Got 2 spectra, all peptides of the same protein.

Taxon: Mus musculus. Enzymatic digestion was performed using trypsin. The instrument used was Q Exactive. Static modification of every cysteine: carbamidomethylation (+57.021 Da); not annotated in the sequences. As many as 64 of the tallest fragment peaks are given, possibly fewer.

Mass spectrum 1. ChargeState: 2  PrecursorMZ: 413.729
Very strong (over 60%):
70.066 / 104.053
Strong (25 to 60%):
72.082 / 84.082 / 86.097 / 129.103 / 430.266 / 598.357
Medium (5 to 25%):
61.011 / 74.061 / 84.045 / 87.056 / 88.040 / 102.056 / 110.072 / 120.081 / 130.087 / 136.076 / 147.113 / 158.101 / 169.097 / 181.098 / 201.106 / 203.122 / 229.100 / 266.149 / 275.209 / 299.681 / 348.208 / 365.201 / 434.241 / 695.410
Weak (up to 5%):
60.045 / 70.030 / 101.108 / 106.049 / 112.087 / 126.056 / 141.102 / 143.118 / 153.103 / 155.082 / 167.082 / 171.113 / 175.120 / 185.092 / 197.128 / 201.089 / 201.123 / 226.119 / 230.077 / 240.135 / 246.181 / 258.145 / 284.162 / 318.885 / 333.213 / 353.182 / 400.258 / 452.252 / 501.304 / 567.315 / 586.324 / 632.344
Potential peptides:
1. MPPAPSVK 0.99
Peak assignments: {"147.113": "y(1)", "246.181": "y(2)", "333.213": "y(3)", "430.266": "y(4)", "501.304": "y(5)", "598.357": "y(6)", "299.681": "y(6)++", "695.410": "y(7)", "348.208": "y(7)++", "229.100": "b(2)", "129.103": "y(1)-H2O", "130.087": "y(1)-NH3", "201.106": "a(2)", "141.102": "internal PA-CO", "167.082": "internal PS-H2O", "169.097": "internal PA", "185.092": "internal PS", "266.149": "internal PPA", "284.162": "internal PSV", "353.182": "internal PAPS", "452.252": "internal PAPSV", "60.045": "imm S", "70.066": "imm P", "72.082": "imm V", "84.082": "imm K-NH3", "101.108": "imm K", "104.053": "imm M"}

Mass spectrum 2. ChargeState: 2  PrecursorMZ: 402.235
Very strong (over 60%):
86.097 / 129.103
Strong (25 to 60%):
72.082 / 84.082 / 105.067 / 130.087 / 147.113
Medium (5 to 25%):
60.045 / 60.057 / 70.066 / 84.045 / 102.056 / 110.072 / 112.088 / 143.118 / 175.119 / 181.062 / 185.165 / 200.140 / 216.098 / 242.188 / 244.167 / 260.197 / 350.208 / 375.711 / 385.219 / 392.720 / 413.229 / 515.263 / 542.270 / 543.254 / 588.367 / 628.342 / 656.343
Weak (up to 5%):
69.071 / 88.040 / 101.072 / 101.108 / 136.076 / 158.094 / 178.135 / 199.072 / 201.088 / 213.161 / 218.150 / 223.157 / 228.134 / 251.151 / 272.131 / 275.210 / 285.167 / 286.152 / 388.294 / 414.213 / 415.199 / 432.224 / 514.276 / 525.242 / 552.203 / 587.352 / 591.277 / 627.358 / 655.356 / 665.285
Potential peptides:
1. SQAELKK 0.90
Peak assignments: {"147.113": "y(1)", "275.210": "y(2)", "388.294": "y(3)", "588.367": "y(5)", "216.098": "b(2)", "129.103": "y(1)-H2O", "130.087": "y(1)-NH3", "350.208": "y(6)-NH3++", "199.072": "b(2)-NH3", "60.045": "a(1)", "84.045": "imm E-H2O", "84.082": "imm K-NH3", "86.097": "imm L/I", "101.072": "imm Q", "101.108": "imm K", "102.056": "imm E"}

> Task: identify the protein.
BAR/IMD domain-containing adapter protein 2-like 1 (Baiap2l1, Q9DBJ3).

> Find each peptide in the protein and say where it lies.
SQAELKK (136-142), MPPAPSVK (284-291).

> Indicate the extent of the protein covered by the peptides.
Covered: 15 of 514 residues = 3%.